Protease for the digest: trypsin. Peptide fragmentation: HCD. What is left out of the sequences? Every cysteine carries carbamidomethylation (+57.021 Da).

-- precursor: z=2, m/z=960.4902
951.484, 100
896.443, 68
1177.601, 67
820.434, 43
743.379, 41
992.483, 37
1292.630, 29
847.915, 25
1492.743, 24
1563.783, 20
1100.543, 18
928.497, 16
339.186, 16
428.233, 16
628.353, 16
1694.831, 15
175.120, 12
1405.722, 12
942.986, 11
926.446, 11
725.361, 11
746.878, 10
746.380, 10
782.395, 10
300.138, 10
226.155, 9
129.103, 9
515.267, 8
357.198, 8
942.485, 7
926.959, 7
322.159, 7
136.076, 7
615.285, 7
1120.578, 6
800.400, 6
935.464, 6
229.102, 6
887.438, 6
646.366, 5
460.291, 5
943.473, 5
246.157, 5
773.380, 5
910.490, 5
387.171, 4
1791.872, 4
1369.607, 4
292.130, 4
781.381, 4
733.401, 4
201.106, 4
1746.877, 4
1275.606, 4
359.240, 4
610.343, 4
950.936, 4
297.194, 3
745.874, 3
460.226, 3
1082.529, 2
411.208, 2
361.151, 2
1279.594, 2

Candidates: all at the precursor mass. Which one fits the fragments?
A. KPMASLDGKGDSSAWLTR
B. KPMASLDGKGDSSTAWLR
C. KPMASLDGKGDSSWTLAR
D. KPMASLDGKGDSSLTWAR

The answer is KPMASLDGKGDSSWTLAR, option C. b and y ions with a match: 27 for A, 27 for B, 31 for C and 28 for D.

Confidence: 99%
Peak labels: 175.120 -> y1, 246.157 -> y2, 359.240 -> y3, 460.291 -> y4, 646.366 -> y5, 733.401 -> y6, 820.434 -> y7, 935.464 -> y8, 992.483 -> y9, 1120.578 -> y10, 1177.601 -> y11, 1292.630 -> y12, 1405.722 -> y13, 1492.743 -> y14, 746.878 -> y14 2+, 1563.783 -> y15, 782.395 -> y15 2+, 1694.831 -> y16, 847.915 -> y16 2+, 1791.872 -> y17, 896.443 -> y17 2+, 226.155 -> b2, 357.198 -> b3, 428.233 -> b4, 515.267 -> b5, 628.353 -> b6, 743.379 -> b7, 800.400 -> b8, 928.497 -> b9, 1100.543 -> b11, 781.381 -> b15 2+, 1275.606 -> y12-NH3, 887.438 -> y17-H2O 2+, 339.186 -> b3-H2O, 411.208 -> b4-NH3, 610.343 -> b6-H2O, 725.361 -> b7-H2O, 910.490 -> b9-H2O, 1082.529 -> b11-H2O, 951.484 -> prec-H2O 2+, 201.106 -> int. PM-CO, 229.102 -> int. PM, 300.138 -> int. PMA, 361.151 -> int. SSW, 387.171 -> int. PMAS, 615.285 -> int. PMASLD